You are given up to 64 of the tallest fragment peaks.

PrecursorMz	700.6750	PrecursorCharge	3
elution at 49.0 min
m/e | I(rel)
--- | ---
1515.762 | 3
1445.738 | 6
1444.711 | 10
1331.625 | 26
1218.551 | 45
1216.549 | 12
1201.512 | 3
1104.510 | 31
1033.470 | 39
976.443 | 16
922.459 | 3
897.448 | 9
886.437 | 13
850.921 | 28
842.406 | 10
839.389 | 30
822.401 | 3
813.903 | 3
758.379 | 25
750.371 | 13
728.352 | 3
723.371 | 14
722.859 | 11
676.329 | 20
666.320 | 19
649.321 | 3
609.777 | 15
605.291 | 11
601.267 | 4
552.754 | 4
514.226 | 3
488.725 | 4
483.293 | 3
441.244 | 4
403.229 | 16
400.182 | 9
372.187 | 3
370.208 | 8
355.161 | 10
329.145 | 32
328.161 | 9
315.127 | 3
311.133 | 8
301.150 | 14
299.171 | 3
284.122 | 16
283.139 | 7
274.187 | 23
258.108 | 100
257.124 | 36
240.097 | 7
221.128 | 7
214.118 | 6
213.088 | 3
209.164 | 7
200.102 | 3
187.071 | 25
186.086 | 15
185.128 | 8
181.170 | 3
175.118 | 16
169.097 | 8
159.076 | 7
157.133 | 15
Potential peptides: {"AADAAGQALLNAGHYASDEVR": "99%"}
Intensity explained: 84%
Bonds covered: 17 of 20
Observed mass: 2099.003 Da
Peak identities: 157.133 = int(AL-CO); 159.076 = int(AS); 175.118 = y1; 185.128 = int(AL); 186.086 = int(GQ); 187.071 = int(AD); 200.102 = int(QA); 240.097 = b3-H2O; 257.124 = int(AGQ); 258.108 = b3; 274.187 = y2; 299.171 = int(LNA); 301.150 = a4; 311.133 = b4-H2O; 315.127 = int(DAAG); 328.161 = int(AAGQ); 329.145 = b4; 370.208 = int(GQAL); 372.187 = a5; 400.182 = b5; 403.229 = y3; 488.725 = y8^2+; 552.754 = y10^2+; 601.267 = y11-NH3^2+; 605.291 = y5; 609.777 = y11^2+; 666.320 = y12^2+; 676.329 = y6; 722.859 = y13^2+; 758.379 = y14^2+; 813.903 = y15-NH3^2+; 822.401 = y15^2+; 839.389 = y7; 842.406 = y16-NH3^2+; 850.921 = y16^2+; 886.437 = y17^2+; 976.443 = y8; 1033.470 = y9; 1104.510 = y10; 1201.512 = y11-NH3; 1218.551 = y11; 1331.625 = y12; 1444.711 = y13; 1515.762 = y14

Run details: The sample comes from Xenopus laevis. For digestion, trypsin was used. Note that the instrument was Q Exactive Plus.